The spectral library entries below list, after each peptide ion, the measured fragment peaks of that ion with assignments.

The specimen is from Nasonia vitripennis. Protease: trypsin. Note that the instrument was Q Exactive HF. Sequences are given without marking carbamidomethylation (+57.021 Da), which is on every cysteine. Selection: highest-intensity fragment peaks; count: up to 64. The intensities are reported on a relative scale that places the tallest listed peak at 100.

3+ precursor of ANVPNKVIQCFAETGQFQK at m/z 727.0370
[158.09,5] a2
[169.06,18] b2-NH3
[175.09,5]
[175.12,6]
[186.09,100] b2
[186.12,10]
[212.10,12] internal PN
[219.15,4]
[225.10,4]
[240.13,6]
[242.15,8] internal IQ
[249.16,6]
[257.16,9] a3
[258.14,6] y2-NH3
[275.17,6] y2
[285.16,16] b3
[340.20,13] internal PNK
[392.18,3]
[421.25,4]
[422.24,14] y3
[439.27,15] internal VPNK
[550.30,5] y4
[552.35,12] internal PNKVI
[606.37,7]
[607.31,15] y5
[637.37,9]
[676.35,4]
[680.41,13] internal PNKVIQ
[706.38,4] b7-NH3
[708.37,28] y6
[723.41,11] b7
[743.37,4]
[792.40,4]
[819.39,6] y7-H2O
[836.50,9] b8
[837.40,25] y7
[840.44,10]
[842.43,4] y14^2
[861.46,7]
[862.44,4]
[890.45,4]
[891.44,5]
[899.44,4] y15^2
[908.44,35] y8
[930.48,4]
[939.47,8] y16-NH3^2
[947.98,31] y16^2
[962.49,4]
[964.56,5] b9
[976.49,8]
[987.50,5]
[997.51,4] y17^2
[1055.51,14] y9
[1058.54,5]
[1089.56,4]
[1176.55,7]
[1187.58,5]
[1204.59,6]
[1205.60,7]
[1211.74,9]
[1215.54,15] y10
[1326.56,6] y11-NH3
[1343.60,7] y11
[1456.68,11] y12
Confidence: 0.99

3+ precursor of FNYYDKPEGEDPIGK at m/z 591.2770
[129.10,92] y1-H2O
[130.09,20] y1-NH3
[131.12,13]
[136.08,71] immonium Y
[147.11,30] y1
[171.15,29]
[173.13,15]
[175.12,28]
[183.11,7]
[185.17,19]
[186.12,19] y2-H2O
[187.14,7]
[199.18,18]
[201.12,25]
[204.13,27] y2
[214.12,16]
[215.14,12]
[217.10,22]
[226.12,23]
[228.13,16]
[234.12,13] a2
[242.15,13]
[244.13,16]
[245.09,16] b2-NH3
[246.16,21]
[249.16,12]
[262.12,35] b2
[271.14,6]
[304.16,14]
[380.16,6]
[414.27,56] y4
[501.76,16]
[535.28,14] y10^2
[550.28,77]
[557.27,38]
[558.26,10]
[641.29,6]
[642.36,61]
[648.36,7]
[667.35,12]
[668.34,18]
[670.35,100]
[689.82,22]
[692.87,6]
[752.33,7]
[755.85,21] y13^2
[756.36,24] y13^2 isotope
[767.41,14]
[771.31,7]
[776.41,16]
[796.39,21]
[812.87,12] y14^2
[813.36,6] b14^2
[896.44,11]
[905.46,7]
[938.49,24]
[941.45,57] y9
[952.48,15]
[966.49,20]
[969.44,21]
[981.41,7]
[1002.51,34]
[1018.50,15]
[1099.56,7]
Confidence: 0.99

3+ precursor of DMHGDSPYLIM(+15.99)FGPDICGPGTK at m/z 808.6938
[175.12,12]
[180.10,11]
[183.15,9]
[187.14,74]
[215.14,32]
[228.13,12]
[231.11,8]
[233.16,8]
[248.14,11]
[261.12,12] internal PY
[267.12,11] internal M(+15.99)F-CO
[276.13,13]
[295.11,12] internal M(+15.99)F
[343.20,34]
[352.13,9] internal M(+15.99)FG
[357.18,10]
[367.23,10]
[402.24,14] y4
[459.26,29] y5
[472.73,17] y9^2
[490.27,11]
[508.71,19] b9^2
[549.30,36]
[565.25,10] b10^2
[619.28,30] y6
[643.21,22] b6
[691.81,22]
[692.31,26]
[709.33,20]
[732.36,25] y7
[796.36,8]
[838.41,10]
[847.40,11] y8
[862.41,31]
[875.32,9]
[893.40,10]
[903.33,61] b8
[906.47,9]
[911.41,22]
[944.45,68] y9
[988.42,17] a9
[991.46,11]
[1000.53,10]
[1001.48,100] y10
[1002.51,67]
[1016.41,88] b9
[1026.43,59]
[1062.55,10]
[1104.53,10]
[1115.56,14]
[1116.57,26]
[1125.50,41]
[1129.50,33] b10
[1147.63,11]
[1148.54,57] y11
[1219.56,11]
[1231.58,16] y12-CH4SO
[1233.60,9]
[1272.57,40]
[1276.54,12] b11
[1295.58,23] y12
[1383.61,17]
[1400.64,12]
[1401.63,12]
Confidence: 0.99